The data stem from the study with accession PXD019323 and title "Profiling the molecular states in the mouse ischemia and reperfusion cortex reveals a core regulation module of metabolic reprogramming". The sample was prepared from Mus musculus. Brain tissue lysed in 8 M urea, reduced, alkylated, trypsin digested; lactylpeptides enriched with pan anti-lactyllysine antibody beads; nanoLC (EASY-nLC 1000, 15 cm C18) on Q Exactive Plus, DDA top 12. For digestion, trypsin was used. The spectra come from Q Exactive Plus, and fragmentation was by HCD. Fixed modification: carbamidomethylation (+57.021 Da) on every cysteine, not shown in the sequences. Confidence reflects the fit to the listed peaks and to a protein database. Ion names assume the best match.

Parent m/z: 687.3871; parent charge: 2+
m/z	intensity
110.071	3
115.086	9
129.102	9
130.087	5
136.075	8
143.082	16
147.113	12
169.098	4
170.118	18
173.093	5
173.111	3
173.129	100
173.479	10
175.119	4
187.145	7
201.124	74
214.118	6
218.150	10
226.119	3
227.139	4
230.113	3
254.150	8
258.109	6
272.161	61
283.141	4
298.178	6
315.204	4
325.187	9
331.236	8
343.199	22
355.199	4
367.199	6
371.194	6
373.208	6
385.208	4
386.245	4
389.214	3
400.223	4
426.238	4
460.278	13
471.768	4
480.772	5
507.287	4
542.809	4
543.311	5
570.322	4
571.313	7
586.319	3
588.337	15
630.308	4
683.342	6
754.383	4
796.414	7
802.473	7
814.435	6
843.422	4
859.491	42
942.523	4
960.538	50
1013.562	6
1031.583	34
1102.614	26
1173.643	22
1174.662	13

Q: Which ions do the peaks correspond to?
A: 147.113 y1, 218.150 y2, 331.236 y3, 460.278 y4, 588.337 y5, 802.473 y6, 859.491 y7, 960.538 y8, 480.772 y8²⁺, 1031.583 y9, 1102.614 y10, 1173.643 y11, 201.124 b2, 272.161 b3, 343.199 b4, 129.102 y1-H2O, 130.087 y1-NH3, 570.322 y5-H2O, 571.313 y5-NH3, 942.523 y8-H2O, 471.768 y8-H2O²⁺, 1013.562 y9-H2O, 507.287 y9-H2O²⁺, 542.809 y10-H2O²⁺, 254.150 b3-H2O, 325.187 b4-H2O, 385.208 b8-NH3²⁺, 173.129 a2, 315.204 a4, 115.086 internal AA-CO, 143.082 internal AA, 173.093 internal AT, 214.118 internal AAA, 230.113 internal ATG, 258.109 internal QE, 355.199 internal TGK(hib)-H2O, 371.194 internal QEL, 373.208 internal TGK(hib), 400.223 internal GK(hib)Q, 543.311 y10-H2O²⁺+i

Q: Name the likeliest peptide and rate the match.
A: SLAAATGK(hib)QELAK - 0.90

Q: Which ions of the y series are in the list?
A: y1, y2, y3, y4, y5, y6, y7, y8, y9, y10 and y11.

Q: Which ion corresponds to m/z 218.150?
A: m/z 218.150 is identified as y2, representing the last 2 residues (AK), charge 1+.

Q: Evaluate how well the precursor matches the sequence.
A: That is an error of +2.5 ppm, since the calculated m/z is 687.3854.